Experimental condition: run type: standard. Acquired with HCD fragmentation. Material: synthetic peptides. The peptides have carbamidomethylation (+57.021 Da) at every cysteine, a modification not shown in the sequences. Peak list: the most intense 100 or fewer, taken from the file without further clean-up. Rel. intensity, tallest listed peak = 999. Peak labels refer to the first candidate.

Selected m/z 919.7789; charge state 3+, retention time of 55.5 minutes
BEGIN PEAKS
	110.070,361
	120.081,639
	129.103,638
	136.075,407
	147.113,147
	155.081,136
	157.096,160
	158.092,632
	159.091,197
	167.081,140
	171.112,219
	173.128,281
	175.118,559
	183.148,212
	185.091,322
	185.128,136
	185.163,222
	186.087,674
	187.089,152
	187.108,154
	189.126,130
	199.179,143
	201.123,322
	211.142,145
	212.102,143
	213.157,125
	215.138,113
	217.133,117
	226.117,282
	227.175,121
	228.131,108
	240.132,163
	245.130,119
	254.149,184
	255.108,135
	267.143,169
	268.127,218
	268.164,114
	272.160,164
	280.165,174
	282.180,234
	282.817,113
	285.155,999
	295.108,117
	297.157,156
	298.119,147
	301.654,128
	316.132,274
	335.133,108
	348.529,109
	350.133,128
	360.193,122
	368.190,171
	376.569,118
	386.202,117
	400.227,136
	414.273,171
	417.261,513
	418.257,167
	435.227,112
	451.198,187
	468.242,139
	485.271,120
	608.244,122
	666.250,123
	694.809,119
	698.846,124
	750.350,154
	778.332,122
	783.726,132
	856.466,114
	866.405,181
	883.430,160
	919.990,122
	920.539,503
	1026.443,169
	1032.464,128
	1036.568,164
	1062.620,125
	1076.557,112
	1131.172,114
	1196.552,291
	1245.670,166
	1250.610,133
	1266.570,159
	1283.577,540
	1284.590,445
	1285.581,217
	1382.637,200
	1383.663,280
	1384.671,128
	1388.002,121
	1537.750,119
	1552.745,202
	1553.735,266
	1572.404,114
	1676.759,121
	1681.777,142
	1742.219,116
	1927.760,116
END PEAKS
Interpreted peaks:
y(1) +R: 175.118
y(3) +KN: 417.261
y(7): 866.405
y(8) +C: 1026.443
y(10) +GL: 1196.552
y(11) +S: 1283.577
y(12) +V: 1382.637
y(14) +GL: 1552.745
y(15) +E: 1681.777
b(2) +NA: 186.087
b(3) +V: 285.155
b(5) +IS: 485.271
b(10): 1076.557
y(3)-NH3: 400.227
y(11)-NH3: 1266.570
b(3)-H2O: 267.143
b(3)-NH3: 268.127
b(5)-NH3: 468.242
a(2): 158.092
internal PSM-H2O: 298.119
internal PSM: 316.132
internal GNY: 335.133
internal YEG: 350.133
imm. Y: 136.075
b(2) iso1: 187.089
y(11) iso1: 1284.590
y(14) iso1: 1553.735
Ranked matches:
1) NAVISLPSMYEGLVSGLCGNYDKNR	99%
Modifications: only the fixed ones; Monoisotopic mass: 2756.3262 Da; Mass error: -4.1 ppm; Matched intensity: 39%; Bonds covered: 12 of 24; Observed mass: 2756.315 Da